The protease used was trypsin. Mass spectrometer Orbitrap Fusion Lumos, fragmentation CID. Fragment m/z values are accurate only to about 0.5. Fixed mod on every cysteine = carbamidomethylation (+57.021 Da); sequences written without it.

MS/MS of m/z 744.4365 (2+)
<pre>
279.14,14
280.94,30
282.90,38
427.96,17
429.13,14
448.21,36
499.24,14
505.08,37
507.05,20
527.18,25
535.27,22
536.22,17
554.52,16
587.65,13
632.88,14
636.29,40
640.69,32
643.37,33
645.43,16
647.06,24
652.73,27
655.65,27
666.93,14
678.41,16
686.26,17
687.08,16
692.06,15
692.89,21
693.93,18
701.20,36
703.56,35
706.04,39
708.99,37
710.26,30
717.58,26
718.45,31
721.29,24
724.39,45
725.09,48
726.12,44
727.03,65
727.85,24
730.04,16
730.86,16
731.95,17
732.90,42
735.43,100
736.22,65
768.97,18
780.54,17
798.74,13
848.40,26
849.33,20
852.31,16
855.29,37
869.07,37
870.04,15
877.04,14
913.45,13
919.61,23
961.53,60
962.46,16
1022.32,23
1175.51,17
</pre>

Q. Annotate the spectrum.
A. y4 (448.21), y5 +S (535.27), y6 +T (636.29), y8 +IV (848.40), y9 +I (961.53), y11 +DV (1175.51), b5 (527.18), a5 (499.24), y9 M+1 (962.46)

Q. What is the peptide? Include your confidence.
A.
- LAQDVIIVTSSLTK - 0.99